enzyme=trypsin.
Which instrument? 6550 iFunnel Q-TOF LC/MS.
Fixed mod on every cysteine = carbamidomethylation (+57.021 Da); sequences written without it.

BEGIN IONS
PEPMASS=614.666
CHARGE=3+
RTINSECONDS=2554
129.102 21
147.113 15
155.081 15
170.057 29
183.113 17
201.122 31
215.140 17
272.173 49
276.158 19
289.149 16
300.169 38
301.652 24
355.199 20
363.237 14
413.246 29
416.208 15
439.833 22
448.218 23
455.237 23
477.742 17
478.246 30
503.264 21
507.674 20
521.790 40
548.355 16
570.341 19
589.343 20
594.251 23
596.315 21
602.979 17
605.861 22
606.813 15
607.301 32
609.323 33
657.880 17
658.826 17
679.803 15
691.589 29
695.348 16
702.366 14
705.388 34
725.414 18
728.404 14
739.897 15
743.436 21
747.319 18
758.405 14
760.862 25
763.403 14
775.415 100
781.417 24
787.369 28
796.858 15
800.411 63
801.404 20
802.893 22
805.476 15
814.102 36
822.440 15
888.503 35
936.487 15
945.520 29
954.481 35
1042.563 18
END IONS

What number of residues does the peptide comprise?
It contains 16 residues.

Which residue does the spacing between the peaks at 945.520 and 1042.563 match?
The distance between the peaks is 97.043, which fits the residue mass of proline (P), 97.053.

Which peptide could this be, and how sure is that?
WLLLCNPGLADTIVEK, probability 0.99

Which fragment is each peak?
  147.113 y1
  775.415 y7
  888.503 y8
  945.520 y9
  1042.563 y10
  521.790 y10²⁺
  658.826 y12²⁺
  300.169 b2
  800.411 b6
  954.481 b8
  129.102 y1-H2O
  763.403 y14-NH3²⁺
  272.173 a2

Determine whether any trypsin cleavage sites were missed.
No missed sites.

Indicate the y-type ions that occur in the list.
y1, y7, y8, y9, y10 and y12.

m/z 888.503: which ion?
The peak at m/z 888.503 is assigned to y8, which represents the last 8 residues (LADTIVEK), charge 1+.